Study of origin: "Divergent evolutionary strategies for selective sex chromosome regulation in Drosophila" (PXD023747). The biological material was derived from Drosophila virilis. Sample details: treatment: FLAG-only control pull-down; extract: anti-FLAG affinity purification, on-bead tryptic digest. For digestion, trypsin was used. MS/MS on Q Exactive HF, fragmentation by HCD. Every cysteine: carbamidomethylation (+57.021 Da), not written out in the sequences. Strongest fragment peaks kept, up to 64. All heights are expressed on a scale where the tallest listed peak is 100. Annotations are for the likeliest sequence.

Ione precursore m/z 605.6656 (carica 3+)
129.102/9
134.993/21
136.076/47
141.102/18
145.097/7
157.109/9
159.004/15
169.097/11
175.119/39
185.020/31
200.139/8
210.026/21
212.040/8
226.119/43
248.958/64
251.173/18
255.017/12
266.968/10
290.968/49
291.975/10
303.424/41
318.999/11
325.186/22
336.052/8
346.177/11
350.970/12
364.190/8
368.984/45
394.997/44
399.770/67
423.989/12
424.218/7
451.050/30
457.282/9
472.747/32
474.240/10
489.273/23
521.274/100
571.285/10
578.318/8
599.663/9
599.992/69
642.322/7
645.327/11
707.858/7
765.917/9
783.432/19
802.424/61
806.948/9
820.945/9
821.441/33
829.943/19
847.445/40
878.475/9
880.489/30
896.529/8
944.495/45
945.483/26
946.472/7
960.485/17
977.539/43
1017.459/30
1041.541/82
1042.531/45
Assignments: 157.11 [y(1)-18], 175.12 [y(1)], 399.77 [y(6)(2+)], 457.28 [y(7)(2+)], 599.66 [parent-18(3+)], 599.99 [parent-17(3+)], 645.33 [b(6)], 707.86 [b(12)(2+)], 765.92 [y(13)(2+)], 820.95 [b(14)(2+)], 821.44 [y(14)-17(2+)], 829.94 [y(14)(2+)], 896.53 [y(7)-17], 1017.46 [b(9)]
Best match: RQTASTQEDQLRLLR 99%
Mods: none | Monoisotopic mass: 1813.9759 Da | Residues the ladder does not order: T3-T6, Q7-E8, Q10-R12